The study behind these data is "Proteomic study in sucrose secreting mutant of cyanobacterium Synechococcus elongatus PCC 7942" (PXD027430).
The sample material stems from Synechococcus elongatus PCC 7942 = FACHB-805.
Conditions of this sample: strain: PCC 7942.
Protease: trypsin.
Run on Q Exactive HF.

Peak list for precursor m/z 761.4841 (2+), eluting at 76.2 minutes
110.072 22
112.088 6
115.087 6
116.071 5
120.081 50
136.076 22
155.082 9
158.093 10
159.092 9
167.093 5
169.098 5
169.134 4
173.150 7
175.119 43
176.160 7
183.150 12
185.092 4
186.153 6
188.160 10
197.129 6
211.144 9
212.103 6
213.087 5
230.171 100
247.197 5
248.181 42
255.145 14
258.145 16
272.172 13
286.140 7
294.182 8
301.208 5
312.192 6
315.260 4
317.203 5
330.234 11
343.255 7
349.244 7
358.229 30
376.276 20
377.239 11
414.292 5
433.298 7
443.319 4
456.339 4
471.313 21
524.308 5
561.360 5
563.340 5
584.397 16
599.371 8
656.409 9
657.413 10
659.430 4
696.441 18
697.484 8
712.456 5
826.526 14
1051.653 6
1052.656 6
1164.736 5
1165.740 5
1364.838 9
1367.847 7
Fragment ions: 175.119 is y1 +R, 272.172 is y2 +P, 696.441 is y6, 1051.653 is y9 +LIE, 1164.736 is y10 +I, 358.229 is b1 +[+229.1629]-Q, 471.313 is b2 +I, 584.397 is b3 +L, 697.484 is b4 +I, 826.526 is b5 +E, 158.093 is y1-NH3, 255.145 is y2-NH3, 330.234 is a1, 443.319 is a2, 294.182 is internal PLT-H2O, 312.192 is internal PLT, 112.088 is immonium R-NH3, 230.171 is tag ion, 1052.656 is y9 isotope, 1165.740 is y10 isotope
Suggested sequence: [+229.1629]-QILIEPLTLPR (99%)
Calculated monoisotopic mass: 1520.9493 Da
Explained intensity: 45%
Cleavages seen: 7 of 10
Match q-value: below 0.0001
Protein: Methylase involved in ubiquinone/menaquinone biosynthesis-like (Synpcc7942_0135, Q31S02)
Location: 35-45
Taxon: Synechococcus elongatus
Observed mass: 1520.954 Da
Residues whose order the peaks leave open: P6-L9